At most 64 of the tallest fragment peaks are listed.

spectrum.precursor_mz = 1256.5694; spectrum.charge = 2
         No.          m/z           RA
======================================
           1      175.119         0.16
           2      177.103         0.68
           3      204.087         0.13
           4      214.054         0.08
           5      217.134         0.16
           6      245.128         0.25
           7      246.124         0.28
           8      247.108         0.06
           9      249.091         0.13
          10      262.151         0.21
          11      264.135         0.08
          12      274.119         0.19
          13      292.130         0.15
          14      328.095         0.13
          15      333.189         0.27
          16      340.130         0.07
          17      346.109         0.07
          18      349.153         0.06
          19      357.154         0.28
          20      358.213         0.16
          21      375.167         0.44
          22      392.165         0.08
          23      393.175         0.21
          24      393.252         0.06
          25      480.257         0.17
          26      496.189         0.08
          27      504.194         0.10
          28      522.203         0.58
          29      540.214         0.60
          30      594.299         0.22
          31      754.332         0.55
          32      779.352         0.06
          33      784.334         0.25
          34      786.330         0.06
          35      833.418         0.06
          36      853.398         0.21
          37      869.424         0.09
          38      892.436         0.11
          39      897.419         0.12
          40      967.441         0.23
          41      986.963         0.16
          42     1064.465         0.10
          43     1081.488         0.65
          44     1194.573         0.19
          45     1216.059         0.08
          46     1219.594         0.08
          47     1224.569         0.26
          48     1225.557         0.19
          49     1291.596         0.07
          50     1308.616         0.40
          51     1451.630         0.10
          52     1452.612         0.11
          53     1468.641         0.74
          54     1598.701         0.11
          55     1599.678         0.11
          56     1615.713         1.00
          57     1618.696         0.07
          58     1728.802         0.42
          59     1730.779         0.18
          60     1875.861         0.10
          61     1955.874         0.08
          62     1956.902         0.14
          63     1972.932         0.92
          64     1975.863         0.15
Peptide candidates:
1) [Carbamidomethyl]-FSTM[Oxidation]PFLFC[Carbamidomethyl]NINNVC[Carbamidomethyl]NFASR	0.75
Measured neutral mass: 2511.124 Da
Fragment assignments:
y(1): 175.119
a(1): 177.103
y(2)-17: 245.128
int(TM[Oxidation]): 249.091
y(2): 262.151
a(2): 264.135
b(2)-18: 274.119
b(2): 292.130
y(3): 333.189
int(PFL): 358.213
b(3)-18: 375.167
int(M[Oxidation]PF): 392.165
b(3): 393.175
y(4): 480.257
b(4)-18: 522.203
b(4): 540.214
y(5): 594.299
y(6): 754.332
int(PFLFC[Carbamidomethyl]N): 779.352
b(6): 784.334
b(7)-64: 833.418
y(7): 853.398
a(7): 869.424
b(7): 897.419
y(8): 967.441
y(16)^2+: 986.963
y(9)-17: 1064.465
y(9): 1081.488
y(10): 1194.573
precursor-64^2+: 1224.569
y(11)-17: 1291.596
y(11): 1308.616
y(12)-17: 1451.630
y(12): 1468.641
y(13)-17: 1598.701
y(13): 1615.713
y(14): 1728.802
y(15): 1875.861
y(16)-17: 1955.874
y(16): 1972.932

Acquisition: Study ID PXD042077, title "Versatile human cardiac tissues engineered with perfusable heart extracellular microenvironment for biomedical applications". The sample was sourced from Sus scrofa domesticus. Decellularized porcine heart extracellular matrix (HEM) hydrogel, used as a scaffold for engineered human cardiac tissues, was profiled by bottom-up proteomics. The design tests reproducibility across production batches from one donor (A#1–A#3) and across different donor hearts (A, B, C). Sample conditions: material: decellularized heart extracellular matrix hydrogel. Enzymatic digestion was performed using trypsin. MS instrument: Q Exactive HF | fragmentation: HCD.